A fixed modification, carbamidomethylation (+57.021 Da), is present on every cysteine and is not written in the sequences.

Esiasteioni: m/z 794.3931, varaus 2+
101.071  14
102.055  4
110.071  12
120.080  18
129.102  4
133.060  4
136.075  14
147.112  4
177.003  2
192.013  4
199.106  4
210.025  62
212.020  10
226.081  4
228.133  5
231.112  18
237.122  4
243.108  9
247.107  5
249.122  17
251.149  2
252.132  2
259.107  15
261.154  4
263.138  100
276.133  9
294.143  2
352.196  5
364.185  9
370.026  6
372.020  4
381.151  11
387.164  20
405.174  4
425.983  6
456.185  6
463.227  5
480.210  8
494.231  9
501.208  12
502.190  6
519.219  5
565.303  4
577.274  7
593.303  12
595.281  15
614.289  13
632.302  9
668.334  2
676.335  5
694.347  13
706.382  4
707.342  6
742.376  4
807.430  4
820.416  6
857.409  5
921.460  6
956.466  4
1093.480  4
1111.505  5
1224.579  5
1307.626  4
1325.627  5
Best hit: EFQNLVDQHITPF
Estimated probability: 99%
Also possible: none in contention
Modified residues: none; Chemical formula: C73H106N18O22; Theoretical neutral mass: 1586.7729 Da; Matched intensity: 57%; Source protein: Adenylyl cyclase-associated protein (cap, P54654); Protein positions: 54-66; Species: Dictyostelium discoideum; Cleavage: one end was not made by the enzyme
Explained peaks: y2 263.138; y3 364.185; y6 742.376; y7 857.409; y8 956.466; b3 405.174; b4 519.219; b5 632.302; b9 1111.505; b10 1224.579; b11 1325.627; b2-H2O 259.107; b3-H2O 387.164; b4-H2O 501.208; b4-NH3 502.190; b5-H2O 614.289; b9-H2O 1093.480; b11-H2O 1307.626; a1 102.055; a2 249.122; int. TP 199.106; int. NL 228.133; int. QN 243.108; int. HI 251.149; int. FQ 276.133; int. HIT 352.196; int. DQH 381.151; int. DQHI 494.231; immonium Q 101.071; immonium H 110.071; immonium F 120.080

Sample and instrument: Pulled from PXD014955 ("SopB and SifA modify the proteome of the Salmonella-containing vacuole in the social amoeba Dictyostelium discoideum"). Species listed for the study: Dictyostelium discoideum and Salmonella enterica subsp. enterica serovar Typhimurium str. 14028S. The sample: fraction: gel slice 5. The proteins were cleaved with trypsin. Instrument: Q Exactive; fragmentation: HCD.